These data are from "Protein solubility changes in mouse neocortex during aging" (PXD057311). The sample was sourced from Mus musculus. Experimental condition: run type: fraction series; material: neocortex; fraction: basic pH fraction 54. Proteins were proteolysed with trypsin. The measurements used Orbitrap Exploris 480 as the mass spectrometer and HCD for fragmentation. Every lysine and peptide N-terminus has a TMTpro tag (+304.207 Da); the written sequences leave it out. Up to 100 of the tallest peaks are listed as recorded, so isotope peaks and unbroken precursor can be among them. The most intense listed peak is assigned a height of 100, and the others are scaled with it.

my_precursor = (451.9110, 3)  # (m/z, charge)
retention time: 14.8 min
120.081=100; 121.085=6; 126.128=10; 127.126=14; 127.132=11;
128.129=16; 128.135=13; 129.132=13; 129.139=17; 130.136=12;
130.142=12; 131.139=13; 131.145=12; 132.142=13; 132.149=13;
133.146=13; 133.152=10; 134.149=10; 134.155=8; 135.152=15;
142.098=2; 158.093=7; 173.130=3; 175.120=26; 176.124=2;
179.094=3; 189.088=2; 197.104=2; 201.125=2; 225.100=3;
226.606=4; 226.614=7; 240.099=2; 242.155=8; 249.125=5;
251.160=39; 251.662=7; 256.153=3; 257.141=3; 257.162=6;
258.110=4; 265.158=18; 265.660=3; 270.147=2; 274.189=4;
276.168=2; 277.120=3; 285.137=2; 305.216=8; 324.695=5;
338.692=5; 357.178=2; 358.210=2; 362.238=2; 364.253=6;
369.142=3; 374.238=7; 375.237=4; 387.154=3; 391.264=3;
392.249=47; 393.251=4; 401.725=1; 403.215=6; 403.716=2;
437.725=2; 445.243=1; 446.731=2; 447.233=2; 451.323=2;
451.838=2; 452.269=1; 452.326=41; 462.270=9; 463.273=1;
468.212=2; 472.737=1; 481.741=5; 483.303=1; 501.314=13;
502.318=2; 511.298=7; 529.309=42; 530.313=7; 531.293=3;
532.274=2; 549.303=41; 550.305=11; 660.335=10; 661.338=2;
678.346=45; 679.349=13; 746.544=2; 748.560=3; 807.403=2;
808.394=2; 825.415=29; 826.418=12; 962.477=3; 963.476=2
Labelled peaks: y1 at 175.120, y2 at 274.189, y3 at 375.237, y4 at 462.270, y5 at 549.303, y6 at 678.346, y7 at 825.415, y8 at 962.477, y8^2 at 481.741, b1 at 392.249, b2 at 529.309, b2^2 at 265.158, b3^2 at 338.692, b4^2 at 403.215, b5^2 at 446.731, y1-NH3 at 158.093, y2-NH3 at 257.162, y3-NH3 at 358.210, y4-NH3 at 445.243, y5-H2O at 531.293, y5-NH3 at 532.274, y6-H2O at 660.335, y7-H2O at 807.403, y7-NH3 at 808.394, y8-H2O^2 at 472.737, b2-H2O at 511.298, b2-H2O^2 at 256.153, b5-H2O^2 at 437.725, a1 at 364.253, a2 at 501.314, internal-TV-CO at 173.130, internal-ST at 189.088, internal-TV at 201.125, internal-FE-CO at 249.125, internal-HF-CO at 257.141, internal-FE at 277.120, internal-HF at 285.137, imm. F at 120.081, tag ion at 305.216, reporter ion at 126.128, reporter ion at 127.126, reporter ion at 127.132, reporter ion at 128.129, reporter ion at 128.135, reporter ion at 129.132, reporter ion at 129.139, reporter ion at 130.136, reporter ion at 130.142, reporter ion at 131.139, reporter ion at 131.145, reporter ion at 132.142, reporter ion at 132.149, reporter ion at 133.146, reporter ion at 133.152, reporter ion at 134.149, reporter ion at 134.155, reporter ion at 135.152, imm. F M+1 at 121.085, y1 M+1 at 176.124, b2^2 M+1 at 265.660, b1 M+1 at 393.251, b4^2 M+1 at 403.716, b5^2 M+1 at 447.233, y4 M+1 at 463.273, a2 M+1 at 502.318, b2 M+1 at 530.313, y5 M+1 at 550.305, y6-H2O M+1 at 661.338, y6 M+1 at 679.349, y7 M+1 at 826.418, y8 M+1 at 963.476
Candidate: SHFESSTVR
Assignment confidence: 99%
Other possibilities: none
Elemental formula: C52[13C]7H93N15[15N]2O19; Explained intensity: 83%; Bonds covered: 8 of 8; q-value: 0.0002; Source protein: Band 4.1-like protein 3 (Epb41l3, Q9WV92); Measured neutral mass: 1352.711 Da